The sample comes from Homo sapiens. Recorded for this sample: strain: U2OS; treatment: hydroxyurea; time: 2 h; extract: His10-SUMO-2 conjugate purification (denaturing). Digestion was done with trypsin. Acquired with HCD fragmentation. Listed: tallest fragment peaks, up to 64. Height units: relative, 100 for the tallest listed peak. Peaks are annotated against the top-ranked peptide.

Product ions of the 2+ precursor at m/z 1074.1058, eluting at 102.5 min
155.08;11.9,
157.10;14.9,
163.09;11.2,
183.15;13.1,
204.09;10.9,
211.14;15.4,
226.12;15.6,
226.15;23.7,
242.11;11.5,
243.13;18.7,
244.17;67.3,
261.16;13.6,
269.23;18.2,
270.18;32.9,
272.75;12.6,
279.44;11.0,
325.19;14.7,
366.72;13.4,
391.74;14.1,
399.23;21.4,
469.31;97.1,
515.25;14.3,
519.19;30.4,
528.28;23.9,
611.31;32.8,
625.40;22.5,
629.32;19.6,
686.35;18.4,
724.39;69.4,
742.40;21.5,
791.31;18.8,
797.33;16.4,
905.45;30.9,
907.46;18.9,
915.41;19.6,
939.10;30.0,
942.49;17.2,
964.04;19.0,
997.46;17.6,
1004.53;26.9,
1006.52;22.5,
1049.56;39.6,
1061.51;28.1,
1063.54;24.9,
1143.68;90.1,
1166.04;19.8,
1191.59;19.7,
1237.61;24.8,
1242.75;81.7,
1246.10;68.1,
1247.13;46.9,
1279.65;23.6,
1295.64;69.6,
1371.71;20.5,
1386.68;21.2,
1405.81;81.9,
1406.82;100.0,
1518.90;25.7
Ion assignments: 244.17 y2 +PK, 469.31 y4 +PK, 625.40 y6 +GV, 1143.68 y10, 1242.75 y11 +V, 1405.81 y12 +Y, 1518.90 y13 +L, 157.10 b1 +(carb)-I, 270.18 b2 +L, 399.23 b3 +E, 629.32 b5 +ET, 742.40 b6 +L, 905.45 b7 +Y, 1004.53 b8 +V, 226.15 y2-H2O, 611.31 b5-H2O, 724.39 b6-H2O, 243.13 internal LE, 1406.82 y12 isotope
Candidate sequences:
1. (carb)-ILEETLYVYELLGVPKPK: 0.99
Modifications: carbamylation on the N-terminus
Formula: C102H163N21O29
Theoretical neutral mass: 2146.1926 Da
Precursor mass error: +2.1 ppm
Share of listed intensity explained: 51%
Cleavages seen: 10 of 17
Protein: Dihydroxyacetone phosphate acyltransferase (GNPAT, O15228)
Residues the ladder does not order: E4-T5, Y9-L12, G13-V14, P15-K16, P17-K18